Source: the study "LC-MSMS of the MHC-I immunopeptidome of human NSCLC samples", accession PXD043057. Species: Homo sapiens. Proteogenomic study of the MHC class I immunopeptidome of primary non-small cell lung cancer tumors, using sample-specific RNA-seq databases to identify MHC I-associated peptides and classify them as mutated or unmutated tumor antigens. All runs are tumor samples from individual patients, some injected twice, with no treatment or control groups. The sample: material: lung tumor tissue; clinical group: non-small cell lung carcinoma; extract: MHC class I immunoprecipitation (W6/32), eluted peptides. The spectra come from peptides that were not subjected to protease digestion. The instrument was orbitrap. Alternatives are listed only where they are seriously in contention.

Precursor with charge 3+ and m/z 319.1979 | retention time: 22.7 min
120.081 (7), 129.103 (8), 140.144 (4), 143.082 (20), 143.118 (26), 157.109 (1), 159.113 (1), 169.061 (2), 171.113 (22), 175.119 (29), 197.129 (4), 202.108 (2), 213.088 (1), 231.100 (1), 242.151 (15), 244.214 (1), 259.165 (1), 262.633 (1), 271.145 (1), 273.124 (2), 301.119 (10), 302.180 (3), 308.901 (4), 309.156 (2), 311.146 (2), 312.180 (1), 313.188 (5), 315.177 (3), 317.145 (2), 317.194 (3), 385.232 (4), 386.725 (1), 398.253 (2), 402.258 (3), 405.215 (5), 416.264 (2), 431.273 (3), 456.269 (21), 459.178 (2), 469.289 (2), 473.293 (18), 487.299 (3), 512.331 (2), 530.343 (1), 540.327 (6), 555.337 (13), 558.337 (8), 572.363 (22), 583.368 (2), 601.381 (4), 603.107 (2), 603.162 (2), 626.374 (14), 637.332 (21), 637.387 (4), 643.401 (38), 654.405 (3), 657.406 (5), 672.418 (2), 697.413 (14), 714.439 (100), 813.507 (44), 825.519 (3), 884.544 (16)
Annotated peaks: 175.119 y1, 402.258 y3, 473.293 y4, 572.363 y5, 643.401 y6, 714.439 y7, 813.507 y8, 884.544 y9, 143.082 b2, 242.151 b3, 313.188 b4, 157.109 y1-H2O, 385.232 y3-NH3, 456.269 y4-NH3, 555.337 y5-NH3, 626.374 y6-NH3, 697.413 y7-NH3, 143.118 AV-CO internal, 171.113 AV internal, 398.253 VAAR internal
Candidate peptides:
* AAVAAVAARR | 99%
Mods: none
Elemental formula: C40H74N16O11
Precursor error: -0.4 ppm
Share of listed intensity explained: 74%
Bonds covered: 8 of 9
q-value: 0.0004
Protein's organism: Homo sapiens